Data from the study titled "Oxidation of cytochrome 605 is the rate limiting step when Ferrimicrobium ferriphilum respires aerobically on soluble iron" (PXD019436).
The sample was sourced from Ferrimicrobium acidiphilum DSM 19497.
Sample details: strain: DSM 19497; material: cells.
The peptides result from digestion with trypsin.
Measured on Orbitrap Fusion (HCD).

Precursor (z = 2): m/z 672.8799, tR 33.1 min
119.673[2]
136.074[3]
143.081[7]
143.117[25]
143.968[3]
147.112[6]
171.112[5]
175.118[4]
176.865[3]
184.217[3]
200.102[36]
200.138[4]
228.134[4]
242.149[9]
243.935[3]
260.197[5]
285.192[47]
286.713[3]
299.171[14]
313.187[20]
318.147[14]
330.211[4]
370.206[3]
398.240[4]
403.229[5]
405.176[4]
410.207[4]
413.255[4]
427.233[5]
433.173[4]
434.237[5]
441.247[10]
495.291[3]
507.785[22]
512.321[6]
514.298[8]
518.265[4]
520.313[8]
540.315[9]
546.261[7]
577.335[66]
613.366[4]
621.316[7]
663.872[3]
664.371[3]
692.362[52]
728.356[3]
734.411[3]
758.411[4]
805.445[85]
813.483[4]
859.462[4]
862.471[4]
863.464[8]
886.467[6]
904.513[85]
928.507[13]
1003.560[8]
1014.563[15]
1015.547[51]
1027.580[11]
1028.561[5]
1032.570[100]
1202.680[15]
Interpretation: AAGIQVIDGPYLK (almost certain)
Modifications: none | Calculated mass: 1343.7449 Da | Mass error: +0.3 ppm | Matched intensity: 83% | Protein: Malyl-CoA lyase (mcl1, A0A0D8FWP4) | Position in protein: 202-214 | Species: Ferrimicrobium acidiphilum | Precursor neutral mass: 1343.745 Da
Peak labels: y1 (147.11), y2 (260.20), y4 (520.31), y5 (577.34), y6 (692.36), y7 (805.45), y7^2+ (403.23), y8 (904.51), y9 (1032.57), y11 (1202.68), b2 (143.08), b3 (200.10), b4 (313.19), b5 (441.25), b6 (540.32), y9-H2O (1014.56), y9-NH3 (1015.55), y9-H2O^2+ (507.79), a4 (285.19), a6 (512.32), p-H2O^2+ (663.87), p-NH3^2+ (664.37), GI-CO internal (143.12), GI internal (171.11), QV-CO internal (200.14), QV internal (228.13), IQ internal (242.15), GIQ internal (299.17), GPY internal (318.15), AGIQ internal (370.21), GIQV internal (398.24), DGPY internal (433.17), immonium Y (136.07)